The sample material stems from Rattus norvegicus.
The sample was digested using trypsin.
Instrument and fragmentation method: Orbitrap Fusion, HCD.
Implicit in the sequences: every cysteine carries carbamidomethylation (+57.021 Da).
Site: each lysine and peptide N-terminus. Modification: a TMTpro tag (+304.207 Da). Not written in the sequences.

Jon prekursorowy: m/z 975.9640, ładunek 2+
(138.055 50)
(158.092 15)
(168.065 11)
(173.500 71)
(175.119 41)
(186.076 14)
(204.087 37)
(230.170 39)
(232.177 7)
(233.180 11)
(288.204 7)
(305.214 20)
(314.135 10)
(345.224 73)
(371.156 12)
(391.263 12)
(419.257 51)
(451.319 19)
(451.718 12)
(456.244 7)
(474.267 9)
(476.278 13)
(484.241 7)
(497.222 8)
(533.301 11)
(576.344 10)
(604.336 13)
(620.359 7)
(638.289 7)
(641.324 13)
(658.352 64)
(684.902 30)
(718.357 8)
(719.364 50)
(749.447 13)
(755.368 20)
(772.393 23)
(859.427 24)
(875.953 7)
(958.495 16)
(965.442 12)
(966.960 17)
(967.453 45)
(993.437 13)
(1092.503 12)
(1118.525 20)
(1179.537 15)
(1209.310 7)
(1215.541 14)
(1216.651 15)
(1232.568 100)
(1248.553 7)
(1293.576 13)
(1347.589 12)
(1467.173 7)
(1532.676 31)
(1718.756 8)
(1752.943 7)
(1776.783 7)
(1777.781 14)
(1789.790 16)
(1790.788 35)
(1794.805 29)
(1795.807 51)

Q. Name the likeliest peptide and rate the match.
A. NGGADNCVSNPSEGIR, 99%

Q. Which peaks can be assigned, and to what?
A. 1232.57 (y11), 345.22 (y3), 658.35 (y6), 419.26 (b1), 719.36 (b5), 967.45 (prec-NH3^2+), 175.12 (y1), 1532.68 (y15), 859.43 (y8), 772.39 (y7), 305.21 (cleaved tag), 1118.53 (y10), 755.37 (y7-NH3), 966.96 (prec-H2O^2+), 958.50 (y9), 158.09 (y1-NH3), 1179.54 (b9), 1215.54 (y11-NH3), 604.34 (b4), 993.44 (b7), 476.28 (b2), 641.32 (y6-NH3), 1293.58 (b10), 965.44 (a7), 1347.59 (y12), 371.16 (internal PSEG), 391.26 (a1), 1092.50 (b8), 533.30 (b3), 576.34 (a4), 314.14 (internal PSE), 474.27 (y4), 484.24 (internal PSEGI), 288.20 (y2)